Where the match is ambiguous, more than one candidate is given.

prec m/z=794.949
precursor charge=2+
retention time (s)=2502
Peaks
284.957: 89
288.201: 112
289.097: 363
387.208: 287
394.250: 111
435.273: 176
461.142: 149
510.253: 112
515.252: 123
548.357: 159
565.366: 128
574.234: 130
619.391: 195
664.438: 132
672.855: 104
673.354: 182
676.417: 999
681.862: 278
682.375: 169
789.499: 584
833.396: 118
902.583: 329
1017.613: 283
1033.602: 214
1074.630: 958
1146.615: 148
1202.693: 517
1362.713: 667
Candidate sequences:
#1 LIC[Carbamidomethyl]QGDLLGALFLR (99%)
PTMs: carbamidomethylation on C3
Formula: C72H121N19O19S
Monoisotopic mass: 1587.8807 Da
Organism: Myxococcus xanthus
Observed mass: 1587.883 Da
Fragment ions: 288.20 is y2+, 289.10 is int C[Carbamidomethyl]Q, 387.21 is b3+, 435.27 is y3+, 461.14 is int C[Carbamidomethyl]QGD, 548.36 is y4+, 619.39 is y5+, 672.86 is y12-H2O++, 673.35 is y12-NH3++, 676.42 is y6+, 681.86 is y12++, 789.50 is y7+, 902.58 is y8+, 1017.61 is y9+, 1074.63 is y10+, 1202.69 is y11+, 1362.71 is y12+

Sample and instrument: The sample is from Myxococcus xanthus DK 1622. The sample: strain: DK1622 background; material: cells. Proteolytic enzyme: trypsin. Fragment spectra were generated by HCD and measured on Orbitrap Exploris 480.